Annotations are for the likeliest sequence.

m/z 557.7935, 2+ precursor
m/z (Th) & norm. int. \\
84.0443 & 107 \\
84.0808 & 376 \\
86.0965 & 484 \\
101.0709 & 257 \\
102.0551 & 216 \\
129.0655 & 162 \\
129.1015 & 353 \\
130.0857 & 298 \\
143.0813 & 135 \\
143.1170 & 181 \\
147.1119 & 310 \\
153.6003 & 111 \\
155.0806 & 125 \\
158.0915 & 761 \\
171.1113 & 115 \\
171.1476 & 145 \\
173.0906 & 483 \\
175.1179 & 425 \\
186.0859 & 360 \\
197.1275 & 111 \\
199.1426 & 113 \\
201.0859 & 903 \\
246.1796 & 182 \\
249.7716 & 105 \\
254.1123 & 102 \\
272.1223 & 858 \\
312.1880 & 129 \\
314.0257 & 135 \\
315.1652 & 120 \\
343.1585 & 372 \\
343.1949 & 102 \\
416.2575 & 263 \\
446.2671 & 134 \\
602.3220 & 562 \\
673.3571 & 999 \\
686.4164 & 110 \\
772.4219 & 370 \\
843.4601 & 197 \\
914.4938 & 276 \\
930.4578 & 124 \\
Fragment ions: 175.1179 [y(1) +R]; 416.2575 [y(4) +GIA]; 602.3220 [y(6) +GE]; 673.3571 [y(7) +A]; 772.4219 [y(8) +V]; 843.4601 [y(9) +A]; 914.4938 [y(10) +A]; 201.0859 [b(2) +AE]; 272.1223 [b(3) +A]; 343.1585 [b(4) +A]; 158.0915 [y(1)-NH3]; 254.1123 [b(3)-H2O]; 173.0906 [a(2)]; 315.1652 [a(4)]; 101.0709 [AG-CO internal]; 129.0655 [AG internal]; 143.0813 [AA internal]; 143.1170 [AV-CO internal]; 171.1113 [AV internal]; 84.0443 [immonium E-H2O]; 86.0965 [immonium L/I]; 102.0551 [immonium E]
Match: AEAAVAGEGIAR [0.99]
Modifications: none | Chemical formula: C46H79N15O17 | Cleavages seen: 7 of 11 | Protein: Phospho-2-dehydro-3-deoxyheptonate aldolase (aroF, A0A0K2GFW6) | Precursor neutral mass: 1113.572 Da | Stretches of unproven order: A1-E2, G7-E8, G9-A11

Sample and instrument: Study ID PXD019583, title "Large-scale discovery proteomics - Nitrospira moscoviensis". In terms of species, the sample is from Nitrospira moscoviensis. Conditions of this sample: run type: fraction series; strain: M-1; genome: NZ_CP011801.1; material: cells; medium: NOB mineral salts medium with nitrite; setting: membrane bioreactor, steady state; extract: soluble protein fraction, high pH reversed-phase fractionated; fraction: high pH fraction 1. The digestion used trypsin. MS used: Q Exactive.